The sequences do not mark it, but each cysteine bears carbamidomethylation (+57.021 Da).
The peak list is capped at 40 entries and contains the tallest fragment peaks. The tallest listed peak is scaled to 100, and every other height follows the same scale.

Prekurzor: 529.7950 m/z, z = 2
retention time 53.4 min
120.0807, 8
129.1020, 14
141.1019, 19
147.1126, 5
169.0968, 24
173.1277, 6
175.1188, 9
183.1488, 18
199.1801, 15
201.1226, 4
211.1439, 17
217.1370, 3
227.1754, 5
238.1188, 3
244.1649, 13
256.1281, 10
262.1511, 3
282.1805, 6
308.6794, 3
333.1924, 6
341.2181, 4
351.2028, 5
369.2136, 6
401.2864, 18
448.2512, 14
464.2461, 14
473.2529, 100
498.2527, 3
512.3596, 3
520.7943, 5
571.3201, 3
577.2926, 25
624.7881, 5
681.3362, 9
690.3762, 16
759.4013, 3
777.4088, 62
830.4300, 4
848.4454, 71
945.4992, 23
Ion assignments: 141.1019 [internal-PA-CO]; 169.0968 [internal-PA]; 173.1277 [internal-SL-CO]; 175.1188 [y1]; 183.1488 [a2]; 201.1226 [internal-SL]; 211.1439 [b2]; 238.1188 [internal-PAS-H2O]; 256.1281 [internal-PAS]; 262.1511 [y2]; 282.1805 [b3]; 341.2181 [a4]; 351.2028 [b4-H2O]; 369.2136 [b4]; 448.2512 [y4]; 464.2461 [y9-H2O++]; 473.2529 [y9++]; 498.2527 [internal-PASLE]; 520.7943 [precursor-H2O++]; 577.2926 [y5]; 690.3762 [y6]; 759.4013 [y7-H2O]; 777.4088 [y7]; 830.4300 [y8-H2O]; 848.4454 [y8]; 945.4992 [y9]
Best candidate: LPASLESVSR
ID confidence: 99%
Calculated monoisotopic mass: 1057.5768 Da; Bonds covered: 8 of 9

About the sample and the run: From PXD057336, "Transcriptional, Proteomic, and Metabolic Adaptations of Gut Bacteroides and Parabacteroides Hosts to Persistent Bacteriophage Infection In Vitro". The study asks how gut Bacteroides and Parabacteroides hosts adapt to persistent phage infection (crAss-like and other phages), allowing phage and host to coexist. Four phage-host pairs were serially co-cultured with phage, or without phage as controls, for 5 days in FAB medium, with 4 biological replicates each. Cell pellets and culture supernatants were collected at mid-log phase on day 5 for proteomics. The peptides come from proteins digested with trypsin. Instrument and fragmentation method: Orbitrap Exploris 480, HCD.